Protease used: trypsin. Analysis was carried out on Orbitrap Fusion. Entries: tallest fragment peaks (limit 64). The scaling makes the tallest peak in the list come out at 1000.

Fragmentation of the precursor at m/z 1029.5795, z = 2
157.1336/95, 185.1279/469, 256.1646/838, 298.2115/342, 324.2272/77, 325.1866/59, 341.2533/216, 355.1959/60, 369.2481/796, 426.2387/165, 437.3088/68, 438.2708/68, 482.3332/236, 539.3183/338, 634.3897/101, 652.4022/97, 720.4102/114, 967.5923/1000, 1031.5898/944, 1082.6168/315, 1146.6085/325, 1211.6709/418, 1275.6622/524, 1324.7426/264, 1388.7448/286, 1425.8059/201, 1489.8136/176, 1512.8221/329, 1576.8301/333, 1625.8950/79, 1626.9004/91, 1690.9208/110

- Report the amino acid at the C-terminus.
  R, arginine.

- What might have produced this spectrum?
  ALALLSTLEDPTITAM[Oxidation]LLR
Probability correct: 0.99
Could also be: none found

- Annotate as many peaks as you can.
  m/z 157.1336: a2+
m/z 185.1279: b2+
m/z 256.1646: b3+
m/z 298.2115: internal LAL
m/z 341.2533: a4+
m/z 369.2481: b4+
m/z 482.3332: b5+
m/z 652.4022: b7-H2O+
m/z 720.4102: y6+
m/z 967.5923: y9-CH4SO+
m/z 1031.5898: y9+
m/z 1082.6168: y10-CH4SO+
m/z 1146.6085: y10+
m/z 1275.6622: y11+
m/z 1324.7426: y12-CH4SO+
m/z 1388.7448: y12+
m/z 1489.8136: y13+
m/z 1512.8221: y14-CH4SO+
m/z 1576.8301: y14+

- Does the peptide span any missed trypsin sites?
  None.